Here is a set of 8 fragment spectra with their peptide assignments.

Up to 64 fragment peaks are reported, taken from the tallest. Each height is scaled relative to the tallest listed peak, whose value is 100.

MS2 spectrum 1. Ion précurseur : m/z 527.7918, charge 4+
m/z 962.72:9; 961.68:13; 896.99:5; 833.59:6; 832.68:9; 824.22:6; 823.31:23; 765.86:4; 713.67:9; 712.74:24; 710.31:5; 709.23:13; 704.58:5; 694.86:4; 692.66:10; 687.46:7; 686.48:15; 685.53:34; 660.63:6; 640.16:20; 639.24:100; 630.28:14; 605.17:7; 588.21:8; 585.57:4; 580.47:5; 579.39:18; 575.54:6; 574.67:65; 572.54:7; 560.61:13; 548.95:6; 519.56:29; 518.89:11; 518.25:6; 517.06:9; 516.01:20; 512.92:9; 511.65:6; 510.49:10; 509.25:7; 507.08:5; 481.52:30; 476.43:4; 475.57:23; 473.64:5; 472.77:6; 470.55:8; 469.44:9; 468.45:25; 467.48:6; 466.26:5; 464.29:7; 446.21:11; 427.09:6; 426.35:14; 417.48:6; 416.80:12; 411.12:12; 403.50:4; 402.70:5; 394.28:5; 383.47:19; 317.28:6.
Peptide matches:
1) KLTDNLFEVIDKLDFAAR (prob. 99%)
Labelled peaks:
- y11++, 639.24
- y10++, 574.67
- b6, 685.53
- b8++, 481.52
- y8++, 468.45
- y12++, 712.74
- y12+++, 475.57
- b14++, 823.31
- y10+++, 383.47
- y5, 579.39
- b6 iso1, 686.48
- b8, 961.68
- b12++, 709.23
- y7++, 411.12
- b7++, 416.80
- y6, 692.66
- b8 iso1, 962.72
- b7, 832.68
- b5, 572.54
- y4, 464.29
- b7 iso1, 833.59
- y3, 317.28
- y5 iso1, 580.47

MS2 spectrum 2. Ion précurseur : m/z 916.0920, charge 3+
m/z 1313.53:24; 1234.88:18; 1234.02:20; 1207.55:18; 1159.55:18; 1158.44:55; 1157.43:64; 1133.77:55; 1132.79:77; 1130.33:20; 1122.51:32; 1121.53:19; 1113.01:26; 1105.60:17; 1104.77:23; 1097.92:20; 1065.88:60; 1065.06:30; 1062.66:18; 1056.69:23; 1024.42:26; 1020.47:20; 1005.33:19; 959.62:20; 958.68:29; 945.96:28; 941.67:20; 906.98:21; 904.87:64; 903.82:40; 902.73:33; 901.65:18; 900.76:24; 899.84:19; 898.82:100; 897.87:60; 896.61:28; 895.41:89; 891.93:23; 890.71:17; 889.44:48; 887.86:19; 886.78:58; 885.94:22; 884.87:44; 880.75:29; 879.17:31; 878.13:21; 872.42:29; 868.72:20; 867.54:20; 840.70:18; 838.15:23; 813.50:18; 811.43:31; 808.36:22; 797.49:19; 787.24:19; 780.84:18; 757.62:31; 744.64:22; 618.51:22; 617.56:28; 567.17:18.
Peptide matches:
1) NIM[Oxidation]ENPGWYTQYTPYQAEIAQGR (prob. 90%)
Labelled peaks:
- y15++, 895.41
- y10, 1132.79
- y10 iso1, 1133.77
- y19++, 1122.51
- b12++, 757.62
- y18++, 1065.06
- b8, 958.68
- y11++, 617.56
- y7, 744.64
- b8 iso1, 959.62
- b9, 1121.53
- y10++, 567.17
- y14++, 813.50

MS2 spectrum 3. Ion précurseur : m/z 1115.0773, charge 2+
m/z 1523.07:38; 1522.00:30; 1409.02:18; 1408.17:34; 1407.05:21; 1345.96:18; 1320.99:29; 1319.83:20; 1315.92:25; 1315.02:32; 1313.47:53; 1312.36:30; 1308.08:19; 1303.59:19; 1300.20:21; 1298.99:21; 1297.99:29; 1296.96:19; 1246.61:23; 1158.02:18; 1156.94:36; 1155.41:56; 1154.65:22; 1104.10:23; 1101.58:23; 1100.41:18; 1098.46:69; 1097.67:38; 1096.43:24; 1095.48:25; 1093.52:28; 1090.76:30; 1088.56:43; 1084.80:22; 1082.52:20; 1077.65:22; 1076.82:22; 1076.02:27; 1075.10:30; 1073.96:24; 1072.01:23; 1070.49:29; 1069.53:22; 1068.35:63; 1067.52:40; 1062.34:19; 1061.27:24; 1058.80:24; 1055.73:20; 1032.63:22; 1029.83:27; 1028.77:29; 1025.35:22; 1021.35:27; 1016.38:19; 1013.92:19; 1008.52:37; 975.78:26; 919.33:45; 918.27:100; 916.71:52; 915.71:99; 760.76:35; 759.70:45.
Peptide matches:
1) LTTGTAYDSYQIGVIEGVVSR (prob. 90%)
Labelled peaks:
- y9, 915.71
- y9 iso1, 916.71
- y7, 759.70
- y11, 1156.94
- b12, 1315.02
- y14, 1522.00
- y10, 1028.77
- b12 iso1, 1315.92
- y20++, 1058.80
- y13, 1407.05
- b10-H2O, 1055.73
- y12, 1319.83
- b12-H2O, 1296.96
- y11 iso1, 1158.02

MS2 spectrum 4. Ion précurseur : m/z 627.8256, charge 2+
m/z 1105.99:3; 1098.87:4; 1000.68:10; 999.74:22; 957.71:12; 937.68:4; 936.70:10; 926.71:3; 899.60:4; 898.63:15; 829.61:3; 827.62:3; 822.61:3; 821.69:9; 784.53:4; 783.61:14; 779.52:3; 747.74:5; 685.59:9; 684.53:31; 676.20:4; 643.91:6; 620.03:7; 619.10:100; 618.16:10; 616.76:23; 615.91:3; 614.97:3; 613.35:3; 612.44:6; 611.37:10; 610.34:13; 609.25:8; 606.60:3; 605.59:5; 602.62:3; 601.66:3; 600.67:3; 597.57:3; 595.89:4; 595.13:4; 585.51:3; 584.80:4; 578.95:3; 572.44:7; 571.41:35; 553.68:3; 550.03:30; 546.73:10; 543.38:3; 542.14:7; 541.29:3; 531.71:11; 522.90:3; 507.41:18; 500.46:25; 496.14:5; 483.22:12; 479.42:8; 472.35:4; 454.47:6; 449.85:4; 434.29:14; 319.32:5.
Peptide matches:
1) GVVTDVIHDSGR (prob. 99%)
Labelled peaks:
- p-H2O++, 619.10
- y5, 571.41
- y6, 684.53
- y10++, 550.03
- y9++, 500.46
- y9, 999.74
- y8, 898.63
- y7, 783.61
- y4, 434.29
- y9 iso1, 1000.68
- b9, 936.70
- y6 iso1, 685.59
- b8, 821.69
- y5 iso1, 572.44
- b5-H2O, 454.47
- y3, 319.32
- b9 iso1, 937.68
- y10, 1098.87
- y8++, 449.85
- y8 iso1, 899.60
- y7 iso1, 784.53
- b5, 472.35
- b8 iso1, 822.61

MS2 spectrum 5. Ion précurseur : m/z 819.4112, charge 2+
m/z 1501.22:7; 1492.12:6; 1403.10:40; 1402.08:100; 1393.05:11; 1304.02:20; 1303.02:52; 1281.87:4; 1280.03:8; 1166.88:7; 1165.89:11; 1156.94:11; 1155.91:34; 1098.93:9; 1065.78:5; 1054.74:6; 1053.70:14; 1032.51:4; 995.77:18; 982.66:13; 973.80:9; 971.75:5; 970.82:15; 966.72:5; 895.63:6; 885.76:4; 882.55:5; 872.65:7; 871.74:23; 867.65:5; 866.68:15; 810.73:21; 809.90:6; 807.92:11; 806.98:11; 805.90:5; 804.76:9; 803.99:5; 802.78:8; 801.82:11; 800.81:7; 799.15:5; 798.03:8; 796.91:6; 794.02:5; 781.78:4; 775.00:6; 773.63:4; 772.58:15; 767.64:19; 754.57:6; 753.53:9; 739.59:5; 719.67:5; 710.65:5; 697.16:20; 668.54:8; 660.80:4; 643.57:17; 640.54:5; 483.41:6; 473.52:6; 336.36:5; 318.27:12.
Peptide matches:
1) VSAVDIATQFQESSR (prob. 90%)
Labelled peaks:
- p-H2O++, 810.73
- y9, 1053.70
- y8, 982.66
- y6, 753.53
- y9 iso1, 1054.74
- b8-H2O, 739.59
- b10, 1032.51

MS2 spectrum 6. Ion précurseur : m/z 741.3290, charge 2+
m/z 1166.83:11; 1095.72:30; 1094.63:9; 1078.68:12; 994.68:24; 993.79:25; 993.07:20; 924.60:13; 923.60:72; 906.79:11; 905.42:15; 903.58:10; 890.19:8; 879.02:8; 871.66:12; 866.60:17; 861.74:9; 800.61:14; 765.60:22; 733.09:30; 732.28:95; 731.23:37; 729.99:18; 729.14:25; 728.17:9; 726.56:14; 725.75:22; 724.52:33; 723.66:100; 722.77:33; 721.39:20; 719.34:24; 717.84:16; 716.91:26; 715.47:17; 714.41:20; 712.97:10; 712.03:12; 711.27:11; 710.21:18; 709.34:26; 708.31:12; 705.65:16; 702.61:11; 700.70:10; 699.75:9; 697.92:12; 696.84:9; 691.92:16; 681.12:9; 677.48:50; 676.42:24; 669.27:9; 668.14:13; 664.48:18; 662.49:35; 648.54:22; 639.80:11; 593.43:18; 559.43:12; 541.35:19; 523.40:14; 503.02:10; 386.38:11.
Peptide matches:
1) SVEATAGTTAMDGDR (prob. 99%)
Labelled peaks:
- p-H2O++, 732.28
- y9, 923.60
- y11, 1095.72
- y7, 765.60
- y13++, 648.54
- b6-H2O, 541.35
- y5, 593.43
- y6, 664.48
- y8, 866.60
- b9-H2O, 800.61
- y9 iso1, 924.60
- b6, 559.43
- b10-H2O, 871.66
- y11-NH3, 1078.68
- y12, 1166.83

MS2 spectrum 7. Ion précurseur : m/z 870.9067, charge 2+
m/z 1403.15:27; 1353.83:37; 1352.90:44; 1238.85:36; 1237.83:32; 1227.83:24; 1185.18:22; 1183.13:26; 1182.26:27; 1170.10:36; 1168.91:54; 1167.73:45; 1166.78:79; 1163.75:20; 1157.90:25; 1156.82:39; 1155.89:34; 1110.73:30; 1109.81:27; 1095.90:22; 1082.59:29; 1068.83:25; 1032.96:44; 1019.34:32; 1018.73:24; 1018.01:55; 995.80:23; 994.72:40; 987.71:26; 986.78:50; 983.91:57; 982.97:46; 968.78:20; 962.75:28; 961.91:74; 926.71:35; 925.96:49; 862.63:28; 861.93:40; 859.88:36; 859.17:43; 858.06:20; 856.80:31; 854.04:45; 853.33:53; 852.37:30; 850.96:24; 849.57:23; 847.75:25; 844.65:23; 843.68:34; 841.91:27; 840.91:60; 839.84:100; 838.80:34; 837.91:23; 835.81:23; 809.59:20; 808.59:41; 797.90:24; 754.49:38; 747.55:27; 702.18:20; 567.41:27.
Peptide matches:
1) FGLADAGDSVDDANFVK (prob. 90%)
Labelled peaks:
- y11, 1166.78
- y11 iso1, 1167.73
- y13, 1352.90
- y7, 808.59
- y9, 994.72
- p-H2O++, 861.93
- y13 iso1, 1353.83
- y12, 1237.83
- b8, 747.55
- y10, 1109.81
- y9 iso1, 995.80
- y7 iso1, 809.59
- b12, 1163.75

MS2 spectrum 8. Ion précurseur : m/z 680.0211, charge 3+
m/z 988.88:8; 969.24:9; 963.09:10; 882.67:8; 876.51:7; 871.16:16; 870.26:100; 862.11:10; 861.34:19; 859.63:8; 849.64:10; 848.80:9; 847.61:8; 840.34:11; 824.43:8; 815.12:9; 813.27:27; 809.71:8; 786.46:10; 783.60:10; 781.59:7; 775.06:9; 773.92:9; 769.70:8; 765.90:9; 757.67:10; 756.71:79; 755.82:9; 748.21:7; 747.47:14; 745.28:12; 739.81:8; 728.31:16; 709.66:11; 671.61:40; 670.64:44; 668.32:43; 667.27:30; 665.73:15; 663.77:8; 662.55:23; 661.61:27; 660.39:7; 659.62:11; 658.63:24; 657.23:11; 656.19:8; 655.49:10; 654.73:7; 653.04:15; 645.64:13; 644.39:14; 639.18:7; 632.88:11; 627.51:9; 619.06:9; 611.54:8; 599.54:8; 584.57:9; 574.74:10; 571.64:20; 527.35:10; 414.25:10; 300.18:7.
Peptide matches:
1) IWNLGSPEPNFTLDAHVK (prob. 90%)
Labelled peaks:
- y16++, 870.26
- y14++, 756.71
- y15++, 813.27
- y10++, 571.64
- y7, 783.60
- b4, 527.35
- b3, 414.25
- y17++, 963.09
- b2, 300.18

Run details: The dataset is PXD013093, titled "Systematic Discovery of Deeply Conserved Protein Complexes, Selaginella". Sample: Selaginella moellendorffii. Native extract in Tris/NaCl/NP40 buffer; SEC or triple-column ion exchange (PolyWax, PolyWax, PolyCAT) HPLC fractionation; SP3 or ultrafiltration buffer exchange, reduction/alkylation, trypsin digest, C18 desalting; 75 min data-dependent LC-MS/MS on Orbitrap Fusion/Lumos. Digestion of the proteins employed trypsin. Acquired on Orbitrap Fusion Lumos. Fragment tolerance: 0.5 m/z.